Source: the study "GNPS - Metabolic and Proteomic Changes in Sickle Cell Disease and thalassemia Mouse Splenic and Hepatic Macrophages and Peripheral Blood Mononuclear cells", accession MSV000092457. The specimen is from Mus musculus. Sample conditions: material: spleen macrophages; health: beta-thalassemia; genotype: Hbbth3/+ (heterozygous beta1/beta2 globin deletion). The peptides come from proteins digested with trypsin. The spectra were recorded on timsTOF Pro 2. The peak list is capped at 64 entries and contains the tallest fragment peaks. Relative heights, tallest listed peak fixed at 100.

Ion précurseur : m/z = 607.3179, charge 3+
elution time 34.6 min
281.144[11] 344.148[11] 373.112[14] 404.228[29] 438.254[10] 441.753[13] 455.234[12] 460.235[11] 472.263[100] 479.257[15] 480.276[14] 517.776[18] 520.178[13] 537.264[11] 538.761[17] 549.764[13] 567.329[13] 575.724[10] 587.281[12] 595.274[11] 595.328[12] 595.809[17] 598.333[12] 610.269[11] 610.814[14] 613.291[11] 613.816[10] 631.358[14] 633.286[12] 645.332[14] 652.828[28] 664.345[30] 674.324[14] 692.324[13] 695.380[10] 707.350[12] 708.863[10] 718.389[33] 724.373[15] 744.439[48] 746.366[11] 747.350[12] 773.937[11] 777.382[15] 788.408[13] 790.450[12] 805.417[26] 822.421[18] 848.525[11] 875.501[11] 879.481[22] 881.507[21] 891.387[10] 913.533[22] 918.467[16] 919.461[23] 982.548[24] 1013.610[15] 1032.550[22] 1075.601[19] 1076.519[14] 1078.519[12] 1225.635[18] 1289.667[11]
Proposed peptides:
- C(pyrocam)LKPLENTHLNLWAK (moderate)
Neutral mass: 1818.932 Da
Identified fragments: y3 at 404.228 | b9++ at 538.761 | a5 at 567.329 | b5 at 595.328 | y5 at 631.358 | b6-NH3 at 707.350 | b12++ at 708.863 | y12++ at 718.389 | b6 at 724.373 | y6 at 744.439 | y7 at 881.507 | y8 at 982.548 | b9 at 1076.519 | y10 at 1225.635